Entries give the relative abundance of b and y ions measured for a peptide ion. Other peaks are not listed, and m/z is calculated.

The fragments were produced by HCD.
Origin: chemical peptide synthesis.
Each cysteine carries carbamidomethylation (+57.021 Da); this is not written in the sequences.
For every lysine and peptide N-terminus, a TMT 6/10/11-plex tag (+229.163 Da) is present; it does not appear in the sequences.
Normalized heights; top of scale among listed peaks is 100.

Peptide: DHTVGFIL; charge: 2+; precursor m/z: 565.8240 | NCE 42
132.102 6 y1
245.186 15 y2
341.690 16 b4++
345.197 47 b1
370.200 100 b5++
482.256 86 b2
500.277 2 b7++
583.304 53 b3
682.372 16 b4
739.394 59 b5
886.462 8 b6

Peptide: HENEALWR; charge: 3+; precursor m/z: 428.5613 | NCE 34
175.119 42 y1
184.118 23 b1++
237.645 3 y3++
248.639 21 b2++
305.661 72 b3++
361.198 64 y2
367.229 100 b1
370.182 37 b4++
405.701 7 b5++
474.282 68 y3
496.272 29 b2
545.319 52 y4
610.315 15 b3
674.362 18 y5
739.357 6 b4
788.405 8 y6
810.394 4 b5
917.448 2 y7

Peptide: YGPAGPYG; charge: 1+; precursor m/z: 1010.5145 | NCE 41
239.103 24 y2
336.155 40 y3
393.177 11 y4
393.234 93 b1
450.255 100 b2
547.308 20 b3
618.345 23 b4
675.366 11 b5

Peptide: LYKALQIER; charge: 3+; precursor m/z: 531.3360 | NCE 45
175.119 100 y1
304.162 9 y2
343.254 30 b1
417.246 9 y3
432.291 41 b3++
467.810 69 b4++
506.318 15 b2
524.352 49 b5++
543.845 5 y7++
545.304 8 y4
588.381 27 b6++
625.377 11 y8++
644.923 2 b7++
658.388 9 y5
709.445 8 b8++
729.425 17 y6
863.576 5 b3
934.613 3 b4
1047.697 2 b5
1086.683 2 y7
1249.747 2 y8

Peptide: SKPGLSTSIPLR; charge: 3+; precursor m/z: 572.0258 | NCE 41
175.119 87 y1
288.203 3 y2
317.202 19 b1
337.734 25 b2++
385.256 34 y3
386.260 9 b3++
414.771 22 b4++
471.313 24 b5++
498.340 9 y4
514.829 23 b6++
520.809 1 y10++
565.353 41 b7++
585.372 14 y5
608.869 100 b8++
665.411 22 b9++
674.460 9 b2
686.420 12 y6
699.438 12 y11++
713.937 1 b10++
770.479 12 b11++
773.452 29 y7
828.534 3 b4
886.536 6 y8
941.618 3 b5
943.557 14 y9
1028.651 2 b6
1040.610 83 y10
1129.698 3 b7
1216.730 7 b8
1329.814 6 b9

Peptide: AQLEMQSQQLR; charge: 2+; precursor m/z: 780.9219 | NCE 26
175.119 96 y1
301.207 100 b1
429.266 88 b2
542.350 71 b3
631.352 27 y5
671.393 94 b4
759.411 69 y6
802.433 34 b5
890.451 94 y7
930.492 61 b6
1017.524 45 b7
1019.494 70 y8
1132.578 66 y9
1145.582 44 b8
1260.636 81 y10
1273.641 35 b9
1386.725 71 b10

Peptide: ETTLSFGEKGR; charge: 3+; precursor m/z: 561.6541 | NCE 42
175.119 41 y1
232.140 12 y2
295.203 29 y3++
359.213 45 b1
359.724 3 y4++
388.235 11 y5++
460.260 42 b2
461.769 13 y6++
505.285 12 y7++
561.308 100 b3
561.827 12 y8++
589.398 11 y3
612.351 13 y9++
662.875 31 y10++
674.392 42 b4
718.441 3 y4
726.411 7 b9++
761.424 41 b5
775.462 18 y5
908.493 4 b6
922.531 10 y6
965.514 10 b7
1009.563 29 y7
1094.557 7 b8
1122.647 9 y8
1223.695 3 y9